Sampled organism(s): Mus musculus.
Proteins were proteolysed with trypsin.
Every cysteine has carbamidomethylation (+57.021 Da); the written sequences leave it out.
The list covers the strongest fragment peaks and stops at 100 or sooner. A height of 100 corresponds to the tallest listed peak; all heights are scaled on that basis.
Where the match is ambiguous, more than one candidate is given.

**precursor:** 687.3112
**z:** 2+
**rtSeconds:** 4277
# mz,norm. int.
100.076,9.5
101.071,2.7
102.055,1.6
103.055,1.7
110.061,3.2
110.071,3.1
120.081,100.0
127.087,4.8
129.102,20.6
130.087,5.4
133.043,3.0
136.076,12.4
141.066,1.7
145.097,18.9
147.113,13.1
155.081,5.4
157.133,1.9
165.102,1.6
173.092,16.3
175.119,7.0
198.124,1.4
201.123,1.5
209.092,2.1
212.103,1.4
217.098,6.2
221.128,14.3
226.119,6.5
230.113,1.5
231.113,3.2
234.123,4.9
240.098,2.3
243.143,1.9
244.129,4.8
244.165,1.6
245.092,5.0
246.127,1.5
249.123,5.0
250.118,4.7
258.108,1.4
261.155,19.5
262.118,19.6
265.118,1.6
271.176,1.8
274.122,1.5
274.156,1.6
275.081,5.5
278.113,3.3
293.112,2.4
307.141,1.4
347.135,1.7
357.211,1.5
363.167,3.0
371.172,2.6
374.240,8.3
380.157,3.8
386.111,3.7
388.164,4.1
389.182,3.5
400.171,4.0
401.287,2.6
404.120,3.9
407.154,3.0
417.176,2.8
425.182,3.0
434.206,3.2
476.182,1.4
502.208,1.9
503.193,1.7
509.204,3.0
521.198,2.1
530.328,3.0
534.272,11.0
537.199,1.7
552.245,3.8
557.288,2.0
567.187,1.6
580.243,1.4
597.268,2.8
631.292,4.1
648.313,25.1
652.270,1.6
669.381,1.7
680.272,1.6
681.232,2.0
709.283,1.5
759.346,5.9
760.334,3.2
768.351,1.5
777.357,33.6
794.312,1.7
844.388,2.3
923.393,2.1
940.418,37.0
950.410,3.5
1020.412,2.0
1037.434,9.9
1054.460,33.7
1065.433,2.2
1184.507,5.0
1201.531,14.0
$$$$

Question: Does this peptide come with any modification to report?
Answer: No, none to report.

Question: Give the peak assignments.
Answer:
ion	m/z
y(1)	147.113
y(2)	261.155
y(3)	374.240
y(4)	534.272
y(5)	648.313
y(6)	777.357
y(6)++	389.182
y(7)	940.418
y(8)	1054.460
y(9)	1201.531
b(2)	173.092
b(4)	434.206
b(5)	597.268
y(1)-H2O	129.102
y(1)-NH3	130.087
y(2)-H2O	243.143
y(2)-NH3	244.129
y(3)-NH3	357.211
y(5)-NH3	631.292
y(6)-H2O	759.346
y(6)-NH3	760.334
y(7)-NH3	923.393
y(8)-NH3	1037.434
y(9)-NH3	1184.507
b(2)-H2O	155.081
b(4)-NH3	417.176
b(5)-NH3	580.243
b(6)-NH3	709.283
a(2)	145.097
internal-TF-CO	221.128
internal-TF-H2O	231.113
internal-FN-CO	234.123
internal-CL-CO	246.127
internal-TF	249.123
internal-NY-CO	250.118
internal-FN	262.118
internal-YE-CO	265.118
internal-CL	274.122
internal-NC	275.081
internal-NY	278.113
internal-YE	293.112
internal-TFN	363.167
internal-NCL	388.164
internal-NYE	407.154
internal-FNY	425.182
internal-NCLN	502.208
internal-NYEN	521.198
internal-YENC	567.187
imm(E)	102.055
imm(F)	120.081
imm(C(cam))	133.043
imm(Y)	136.076

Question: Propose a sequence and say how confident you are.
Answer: {"ATFNYENCLNK": "confident"}